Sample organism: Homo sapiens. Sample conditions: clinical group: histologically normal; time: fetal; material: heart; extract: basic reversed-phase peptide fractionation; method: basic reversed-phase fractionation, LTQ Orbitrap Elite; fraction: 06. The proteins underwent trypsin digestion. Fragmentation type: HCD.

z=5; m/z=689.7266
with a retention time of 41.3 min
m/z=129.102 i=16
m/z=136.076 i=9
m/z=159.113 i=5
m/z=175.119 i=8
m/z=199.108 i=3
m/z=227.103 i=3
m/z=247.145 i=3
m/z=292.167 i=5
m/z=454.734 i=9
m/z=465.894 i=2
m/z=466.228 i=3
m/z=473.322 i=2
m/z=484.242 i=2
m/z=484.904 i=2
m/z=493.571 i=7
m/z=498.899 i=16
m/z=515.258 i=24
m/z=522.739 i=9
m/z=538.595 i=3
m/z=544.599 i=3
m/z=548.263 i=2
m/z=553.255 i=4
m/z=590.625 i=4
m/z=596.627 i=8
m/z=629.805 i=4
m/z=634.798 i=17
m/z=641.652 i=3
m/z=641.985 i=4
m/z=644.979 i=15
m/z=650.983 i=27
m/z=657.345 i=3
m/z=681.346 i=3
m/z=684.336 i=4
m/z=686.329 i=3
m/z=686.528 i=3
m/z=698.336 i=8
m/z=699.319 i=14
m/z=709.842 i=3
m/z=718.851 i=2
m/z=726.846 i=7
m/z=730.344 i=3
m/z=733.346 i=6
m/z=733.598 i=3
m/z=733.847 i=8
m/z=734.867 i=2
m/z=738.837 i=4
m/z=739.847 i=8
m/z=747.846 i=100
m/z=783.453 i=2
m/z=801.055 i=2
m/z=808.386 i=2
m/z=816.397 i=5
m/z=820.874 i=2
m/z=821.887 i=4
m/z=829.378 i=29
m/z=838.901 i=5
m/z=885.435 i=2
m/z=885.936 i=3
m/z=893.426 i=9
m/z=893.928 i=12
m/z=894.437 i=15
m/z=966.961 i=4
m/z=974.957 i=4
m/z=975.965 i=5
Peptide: SVGRDEREDITHTYKYPEGSSEEREAFTR 0.90
Calculated monoisotopic mass: 3443.5978 Da; Precursor error: -0.3 ppm; Explained intensity: 75%; Protein's organism: Homo sapiens; Order taken from the database: S1-D5, E6-D9, I10-T11, G19-E22, E23-T28
What each peak is:
m/z=129.102 i=16 assignment=?
m/z=136.076 i=9 assignment=Y immonium
m/z=159.113 i=5 assignment=a2
m/z=175.119 i=8 assignment=y1
m/z=199.108 i=3 assignment=int. PE-CO
m/z=227.103 i=3 assignment=int. PE
m/z=247.145 i=3 assignment=?
m/z=292.167 i=5 assignment=int. YK
m/z=454.734 i=9 assignment=y7^2+
m/z=465.894 i=2 assignment=b12^3+
m/z=466.228 i=3 assignment=b12^3+ isotope
m/z=473.322 i=2 assignment=?
m/z=484.242 i=2 assignment=?
m/z=484.904 i=2 assignment=?
m/z=493.571 i=7 assignment=?
m/z=498.899 i=16 assignment=y13^3+
m/z=515.258 i=24 assignment=b5
m/z=522.739 i=9 assignment=b9^2+
m/z=538.595 i=3 assignment=?
m/z=544.599 i=3 assignment=?
m/z=548.263 i=2 assignment=?
m/z=553.255 i=4 assignment=y14^3+
m/z=590.625 i=4 assignment=?
m/z=596.627 i=8 assignment=b15^3+
m/z=629.805 i=4 assignment=b11^2+
m/z=634.798 i=17 assignment=y11^2+
m/z=641.652 i=3 assignment=?
m/z=641.985 i=4 assignment=?
m/z=644.979 i=15 assignment=?
m/z=650.983 i=27 assignment=b16^3+
m/z=657.345 i=3 assignment=?
m/z=681.346 i=3 assignment=?
m/z=684.336 i=4 assignment=?
m/z=686.329 i=3 assignment=precursor-NH3^5+
m/z=686.528 i=3 assignment=precursor-NH3^5+ isotope
m/z=698.336 i=8 assignment=b12^2+
m/z=699.319 i=14 assignment=y12^2+
m/z=709.842 i=3 assignment=?
m/z=718.851 i=2 assignment=?
m/z=726.846 i=7 assignment=?
m/z=730.344 i=3 assignment=?
m/z=733.346 i=6 assignment=?
m/z=733.598 i=3 assignment=?
m/z=733.847 i=8 assignment=?
m/z=734.867 i=2 assignment=?
m/z=738.837 i=4 assignment=y13-H2O^2+
m/z=739.847 i=8 assignment=b13-H2O^2+
m/z=747.846 i=100 assignment=y13^2+
m/z=783.453 i=2 assignment=?
m/z=801.055 i=2 assignment=y20^3+
m/z=808.386 i=2 assignment=?
m/z=816.397 i=5 assignment=?
m/z=820.874 i=2 assignment=?
m/z=821.887 i=4 assignment=?
m/z=829.378 i=29 assignment=y14^2+
m/z=838.901 i=5 assignment=?
m/z=885.435 i=2 assignment=b15-H2O^2+
m/z=885.936 i=3 assignment=b15-H2O^2+ isotope
m/z=893.426 i=9 assignment=y15^2+
m/z=893.928 i=12 assignment=y15^2+ isotope
m/z=894.437 i=15 assignment=b15^2+
m/z=966.961 i=4 assignment=b16-H2O^2+
m/z=974.957 i=4 assignment=y16^2+
m/z=975.965 i=5 assignment=b16^2+